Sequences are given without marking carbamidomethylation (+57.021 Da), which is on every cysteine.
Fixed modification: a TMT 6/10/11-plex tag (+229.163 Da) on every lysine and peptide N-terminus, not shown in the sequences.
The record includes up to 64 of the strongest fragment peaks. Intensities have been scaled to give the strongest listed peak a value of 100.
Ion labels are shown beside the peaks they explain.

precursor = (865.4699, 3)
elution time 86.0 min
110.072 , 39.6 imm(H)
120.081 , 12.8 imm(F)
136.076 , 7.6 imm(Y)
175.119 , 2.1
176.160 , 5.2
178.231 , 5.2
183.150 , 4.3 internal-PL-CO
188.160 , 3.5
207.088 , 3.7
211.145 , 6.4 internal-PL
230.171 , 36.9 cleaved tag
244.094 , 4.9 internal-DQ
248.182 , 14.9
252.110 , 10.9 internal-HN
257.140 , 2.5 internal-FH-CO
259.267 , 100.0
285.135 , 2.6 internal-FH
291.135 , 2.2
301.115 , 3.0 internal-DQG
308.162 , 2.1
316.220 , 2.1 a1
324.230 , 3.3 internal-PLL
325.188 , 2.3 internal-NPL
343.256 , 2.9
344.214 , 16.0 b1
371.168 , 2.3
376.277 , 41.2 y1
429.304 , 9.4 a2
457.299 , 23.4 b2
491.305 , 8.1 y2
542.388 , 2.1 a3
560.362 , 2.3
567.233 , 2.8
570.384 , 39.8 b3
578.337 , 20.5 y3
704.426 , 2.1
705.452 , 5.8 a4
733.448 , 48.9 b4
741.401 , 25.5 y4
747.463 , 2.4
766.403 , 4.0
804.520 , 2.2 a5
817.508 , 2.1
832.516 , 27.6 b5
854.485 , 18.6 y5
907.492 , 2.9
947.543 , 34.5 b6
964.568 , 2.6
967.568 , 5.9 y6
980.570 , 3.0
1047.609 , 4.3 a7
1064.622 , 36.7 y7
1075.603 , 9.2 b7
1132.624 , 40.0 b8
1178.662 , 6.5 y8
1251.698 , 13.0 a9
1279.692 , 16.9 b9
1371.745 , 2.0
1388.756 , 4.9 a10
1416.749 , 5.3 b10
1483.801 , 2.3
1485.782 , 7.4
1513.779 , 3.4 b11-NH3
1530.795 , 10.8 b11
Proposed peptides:
* NILYVDQGFHNPLLYSDK	0.99
Mods: only the fixed ones
Share of listed intensity explained: 77%
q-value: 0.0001
Source protein: tRNA-specific 2-thiouridylase MnmA (mnmA, O35020)
Protein positions: 266-283
Taxon: Bacillus subtilis
Observed mass: 2593.388 Da
Order not fixed by the main ion series: none

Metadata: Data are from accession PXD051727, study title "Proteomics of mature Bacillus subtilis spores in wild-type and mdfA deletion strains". The sample analysed here came from Bacillus subtilis PY79. The sample: strain: PY79; material: mature spores; extract: high pH reversed-phase peptide fraction; fraction: 6. The protease used was trypsin. Tandem mass spectra were obtained on Orbitrap Fusion.